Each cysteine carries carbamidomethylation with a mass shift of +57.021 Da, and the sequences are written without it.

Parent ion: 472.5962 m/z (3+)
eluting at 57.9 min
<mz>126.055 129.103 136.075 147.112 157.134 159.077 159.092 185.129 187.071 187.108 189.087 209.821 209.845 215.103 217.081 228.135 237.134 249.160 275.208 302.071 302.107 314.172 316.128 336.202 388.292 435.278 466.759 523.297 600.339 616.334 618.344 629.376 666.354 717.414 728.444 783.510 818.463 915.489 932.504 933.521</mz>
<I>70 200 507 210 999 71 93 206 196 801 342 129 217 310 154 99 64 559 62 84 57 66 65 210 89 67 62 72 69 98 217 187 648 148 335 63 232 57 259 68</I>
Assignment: ALGEINTVDDLKK (0.99)
Intensity explained: 35%; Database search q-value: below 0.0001; Protein's organism: Liquorilactobacillus hordei; Observed mass: 1414.767 Da
Assigned peaks:
  147.112 y1 +K
  275.208 y2 +K
  388.292 y3 +L
  618.344 y5 +DD
  717.414 y6 +V
  818.463 y7 +T
  932.504 y8 +N
  466.759 y8++
  523.297 y9++ +I
  616.334 y11++ +GE
  185.129 b2 +AL
  129.103 y1-H2O
  600.339 y5-H2O
  157.134 a2

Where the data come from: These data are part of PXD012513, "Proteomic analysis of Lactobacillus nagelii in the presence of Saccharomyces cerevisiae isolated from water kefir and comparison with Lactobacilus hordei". Experimental condition: organism: Liquorilactobacillus hordei; strain: TMW 1.1822; material: whole culture cells; treatment: none (single culture); time: 10 hour; medium: water kefir medium. Digestion: trypsin. These are HCD spectra acquired on Q Exactive HF.